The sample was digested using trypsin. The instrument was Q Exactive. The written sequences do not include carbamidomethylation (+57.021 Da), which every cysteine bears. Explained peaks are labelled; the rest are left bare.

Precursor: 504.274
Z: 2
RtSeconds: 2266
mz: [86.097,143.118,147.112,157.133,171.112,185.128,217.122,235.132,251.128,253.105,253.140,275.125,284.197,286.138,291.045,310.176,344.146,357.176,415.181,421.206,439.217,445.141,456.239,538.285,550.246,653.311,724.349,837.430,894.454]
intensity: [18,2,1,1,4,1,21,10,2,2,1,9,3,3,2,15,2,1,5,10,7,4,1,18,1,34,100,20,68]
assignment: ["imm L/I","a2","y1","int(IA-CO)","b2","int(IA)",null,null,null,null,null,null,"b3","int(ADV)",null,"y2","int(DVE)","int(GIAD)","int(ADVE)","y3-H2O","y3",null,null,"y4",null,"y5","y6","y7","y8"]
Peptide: LGIADVEYK (confidence 99%)
Modifications: none; Molecular formula: C46H74N10O15; Monoisotopic mass: 1006.5335 Da; Explained intensity: 85%; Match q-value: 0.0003; Neutral mass: 1006.533 Da